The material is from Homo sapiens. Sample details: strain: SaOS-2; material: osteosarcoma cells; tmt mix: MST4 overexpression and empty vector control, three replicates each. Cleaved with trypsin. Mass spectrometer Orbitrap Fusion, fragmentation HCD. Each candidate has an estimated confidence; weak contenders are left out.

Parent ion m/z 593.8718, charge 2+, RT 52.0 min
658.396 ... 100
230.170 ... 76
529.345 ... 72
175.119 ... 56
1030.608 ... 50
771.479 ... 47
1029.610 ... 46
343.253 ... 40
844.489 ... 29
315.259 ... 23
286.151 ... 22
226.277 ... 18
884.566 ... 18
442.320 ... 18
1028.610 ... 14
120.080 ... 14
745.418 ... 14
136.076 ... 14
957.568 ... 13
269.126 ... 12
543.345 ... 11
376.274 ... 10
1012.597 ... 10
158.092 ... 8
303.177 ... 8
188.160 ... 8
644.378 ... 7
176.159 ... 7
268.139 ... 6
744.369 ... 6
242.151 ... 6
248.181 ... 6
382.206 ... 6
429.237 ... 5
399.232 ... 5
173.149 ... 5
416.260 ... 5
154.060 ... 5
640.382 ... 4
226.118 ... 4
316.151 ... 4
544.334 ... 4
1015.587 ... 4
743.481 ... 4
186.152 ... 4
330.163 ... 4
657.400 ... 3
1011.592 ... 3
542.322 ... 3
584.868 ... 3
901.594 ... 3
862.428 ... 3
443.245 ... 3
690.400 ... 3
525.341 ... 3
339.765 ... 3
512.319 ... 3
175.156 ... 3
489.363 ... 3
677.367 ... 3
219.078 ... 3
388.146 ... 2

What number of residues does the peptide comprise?
8 residues in total.

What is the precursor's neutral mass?
A neutral mass of 1185.729 Da follows from (m/z − 1.00728) × 2.

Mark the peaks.
175.119 (y1), 303.177 (y2), 416.260 (y3), 529.345 (y4), 745.418 (y6), 844.489 (y7), 343.253 (b1), 442.320 (b2), 658.396 (b4), 771.479 (b5), 884.566 (b6), 158.092 (y1-NH3), 286.151 (y2-NH3), 399.232 (y3-NH3), 512.319 (y4-NH3), 640.382 (b4-H2O), 315.259 (a1), 743.481 (a5), 584.868 (parent-H2O^2), 242.151 (internal LQ), 316.151 (internal VTD), 330.163 (internal TDL), 230.170 (tag ion)

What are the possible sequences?
1) (+229.16)-LVTDLLQR	0.99

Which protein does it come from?
Inhibitor of nuclear factor kappa-B kinase-interacting protein (IKBIP, Q70UQ0), residues 308 to 315.

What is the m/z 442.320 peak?
The ion b2 gives the peak at m/z 442.320; it corresponds to the first 2 residues (LV), charge 1+.